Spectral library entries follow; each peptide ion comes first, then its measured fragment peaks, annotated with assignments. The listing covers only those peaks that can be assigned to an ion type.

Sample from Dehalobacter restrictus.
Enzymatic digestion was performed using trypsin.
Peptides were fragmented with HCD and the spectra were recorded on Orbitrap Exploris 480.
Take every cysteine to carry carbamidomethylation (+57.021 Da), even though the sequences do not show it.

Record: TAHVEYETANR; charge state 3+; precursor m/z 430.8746
110.071 <29%> "immonium H"; 136.076 <100%> "immonium Y"; 145.097 <14%> "a2"; 158.092 <5%> "y1-NH3"; 173.092 <7%> "b2"; 175.119 <26%> "y1"
209.104 <11%> "internal AH"; 209.140 <7%> "internal HV-CO"; 237.135 <12%> "internal HV"; 272.136 <13%> "y2-NH3"; 289.162 <25%> "y2"; 292.141 <6%> "b3-H2O"
308.172 <5%> "internal AHV"; 310.151 <43%> "b3"; 343.172 <6%> "y3-NH3"; 348.166 <8%> "internal HVE-H2O"; 360.199 <52%> "y3"; 366.178 <9%> "internal HVE"
381.224 <8%> "a4"; 409.219 <23%> "b4"; 443.235 <5%> "y4-H2O"; 461.246 <94%> "y4"; 510.268 <7%> "a5"; 520.251 <6%> "b5-H2O"
538.262 <51%> "b5"; 572.279 <33%> "y5-H2O"; 590.289 <20%> "y5"; 673.332 <8%> "a6"; 701.325 <16%> "b6"; 735.340 <6%> "y6-H2O"
Certainty: 0.99

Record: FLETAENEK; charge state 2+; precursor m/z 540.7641
120.081 <100%> "immonium F"; 129.102 <16%> "y1-H2O"; 130.086 <7%> "y1-NH3"; 147.113 <13%> "y1"; 173.092 <3%> "internal TA"; 201.087 <3%> "internal AE"
215.139 <4%> "internal LE-CO"; 233.165 <68%> "a2"; 243.135 <4%> "internal LE"; 244.093 <4%> "internal EN"; 258.145 <5%> "y2-H2O"; 261.160 <19%> "b2"
276.156 <4%> "y2"; 315.130 <2%> "internal AEN"; 373.172 <6%> "y3-NH3"; 390.199 <16%> "b3"; 501.231 <3%> "y4-H2O"; 519.241 <9%> "y4"
590.278 <14%> "y5"; 691.325 <27%> "b6"; 802.357 <16%> "y7-H2O"; 820.367 <44%> "y7"; 933.453 <11%> "y8"
Certainty: 0.99

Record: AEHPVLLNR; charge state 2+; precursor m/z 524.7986
110.071 <82%> "immonium H"; 169.134 <4%> "internal PV-CO"; 175.119 <10%> "y1"; 197.129 <4%> "internal PV"; 235.119 <4%> "internal HP"; 249.099 <8%> "internal EH-H2O"
267.109 <11%> "internal EH"; 310.213 <4%> "internal PVL"; 320.136 <14%> "b3-H2O"; 338.146 <21%> "b3"; 356.229 <6%> "y6 2+"; 424.759 <10%> "y7 2+"
515.330 <8%> "y4"; 614.398 <9%> "y5"; 694.425 <5%> "y6-NH3"; 711.451 <100%> "y6"; 848.510 <5%> "y7"
Certainty: 0.99

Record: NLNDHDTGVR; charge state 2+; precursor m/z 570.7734
110.071 <45%> "immonium H"; 158.092 <12%> "y1-NH3"; 175.119 <43%> "y1"; 200.139 <100%> "a2"; 228.134 <27%> "b2"; 342.674 <27%> "y6 2+"
432.256 <55%> "y4"; 440.180 <11%> "b4-NH3"; 448.698 <13%> "y8-NH3 2+"; 457.209 <33%> "b4"; 513.751 <21%> "y9 2+"; 547.283 <39%> "y5"
562.259 <24%> "prec-NH3 2+"; 684.341 <51%> "y6"; 799.367 <39%> "y7"; 896.385 <16%> "y8-NH3"; 913.411 <84%> "y8"
Certainty: 0.99

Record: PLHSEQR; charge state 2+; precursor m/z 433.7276
110.071 <100%> "immonium H"; 112.087 <4%> "immonium R-NH3"; 175.119 <17%> "y1"; 183.149 <52%> "a2"; 211.145 <9%> "b2"; 225.099 <8%> "internal HS"
251.151 <12%> "internal LH"; 286.152 <4%> "y2-NH3"; 303.178 <34%> "y2"; 319.654 <28%> "y5-H2O 2+"; 328.659 <98%> "y5 2+"; 348.204 <6%> "b3"
376.197 <5%> "y6-H2O 2+"; 385.201 <17%> "y6 2+"; 519.252 <94%> "y4"; 638.302 <6%> "y5-H2O"; 656.311 <98%> "y5"; 769.394 <28%> "y6"
Certainty: 0.98

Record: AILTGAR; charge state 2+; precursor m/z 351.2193
129.066 <3%> "internal GA"; 157.133 <84%> "a2"; 158.092 <6%> "y1-NH3"; 175.119 <14%> "y1"; 185.128 <23%> "b2"; 187.144 <3%> "internal LT-CO"
197.129 <6%> "internal LT-H2O"; 215.139 <6%> "internal LT"; 229.130 <2%> "y2-NH3"; 250.154 <3%> "y5-H2O 2+"; 286.151 <6%> "y3-NH3"; 303.178 <13%> "y3"
387.198 <5%> "y4-NH3"; 404.225 <46%> "y4"; 499.298 <9%> "y5-H2O"; 500.280 <4%> "y5-NH3"; 517.309 <100%> "y5"; 630.393 <2%> "y6"
Certainty: 0.99